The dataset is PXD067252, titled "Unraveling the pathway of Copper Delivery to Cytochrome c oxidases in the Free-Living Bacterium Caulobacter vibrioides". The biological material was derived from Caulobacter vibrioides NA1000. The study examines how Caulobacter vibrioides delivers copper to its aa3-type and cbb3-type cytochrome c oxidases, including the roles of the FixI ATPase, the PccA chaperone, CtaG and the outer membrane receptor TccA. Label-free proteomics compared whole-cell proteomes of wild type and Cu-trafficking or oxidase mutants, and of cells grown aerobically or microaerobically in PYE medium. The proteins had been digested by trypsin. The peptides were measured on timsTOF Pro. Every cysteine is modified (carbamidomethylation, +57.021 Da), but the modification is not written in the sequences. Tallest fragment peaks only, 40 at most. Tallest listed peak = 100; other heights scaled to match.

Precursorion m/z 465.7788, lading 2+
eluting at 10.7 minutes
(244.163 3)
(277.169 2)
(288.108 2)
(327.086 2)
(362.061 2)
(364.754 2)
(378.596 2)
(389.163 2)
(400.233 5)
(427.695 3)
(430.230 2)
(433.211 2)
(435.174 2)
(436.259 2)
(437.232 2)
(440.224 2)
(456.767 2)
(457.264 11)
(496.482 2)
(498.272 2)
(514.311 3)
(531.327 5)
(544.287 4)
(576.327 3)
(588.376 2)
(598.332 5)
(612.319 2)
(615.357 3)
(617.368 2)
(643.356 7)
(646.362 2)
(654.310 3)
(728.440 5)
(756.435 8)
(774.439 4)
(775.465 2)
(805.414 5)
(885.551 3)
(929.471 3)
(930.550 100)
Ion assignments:
400.233 b3
440.224 b4-NH3
457.264 parent-NH3^2
531.327 y5
544.287 b5
615.357 a6
643.356 b6
646.362 y6
728.440 a7
756.435 b7
930.550 parent
Candidate: RKDGSVIR
Est. probability: 99%
Alternatives: none found
Elemental formula: C38H71N15O12
Mass error: +2.6 ppm
Intensity explained: 68%
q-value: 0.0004
From protein: Large ribosomal subunit protein uL14 (rplN, B8H4E4)
Measured neutral mass: 929.543 Da
Order not shown by the fragments: R1-K2, G4-S5